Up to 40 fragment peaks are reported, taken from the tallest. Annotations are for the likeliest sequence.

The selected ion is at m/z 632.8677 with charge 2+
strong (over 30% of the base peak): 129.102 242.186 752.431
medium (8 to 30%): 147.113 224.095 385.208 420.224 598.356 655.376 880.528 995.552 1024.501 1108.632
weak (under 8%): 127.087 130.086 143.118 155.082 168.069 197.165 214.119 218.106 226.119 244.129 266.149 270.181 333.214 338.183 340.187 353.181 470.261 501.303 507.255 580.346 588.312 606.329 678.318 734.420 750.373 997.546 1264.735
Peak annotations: 147.113: y(1) +K, 333.214: y(3) +SV, 501.303: y(5) +PA, 598.356: y(6) +P, 655.376: y(7) +G, 752.431: y(8) +P, 880.528: y(9) +K, 995.552: y(10) +D, 1108.632: y(11) +L, 270.181: b(2) +[Carbamidomethyl]-VL, 385.208: b(3) +D, 130.086: y(1)-NH3, 580.346: y(6)-H2O, 734.420: y(8)-H2O, 129.102: a(1), 242.186: a(2), 127.087: int. PG-CO, 155.082: int. PG, 244.129: int. DK, 266.149: int. PPA, 353.181: int. PPAS, 420.224: int. PGPPA, 507.255: int. PGPPAS
Top candidate: [Carbamidomethyl]-VLDKPGPPASVK (0.90)
Chemical formula: C57H97N15O17; Theoretical neutral mass: 1263.7187 Da; Precursor error: +1.7 ppm; Bond coverage: 9 of 11; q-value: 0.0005; Protein: Titin (Ttn, A2ASS6); Organism: Mus musculus; Measured neutral mass: 1263.721 Da

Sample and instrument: Species sampled: Mus musculus. The proteins had been digested by trypsin. The mass spectrometer used for acquisition was Q Exactive HF.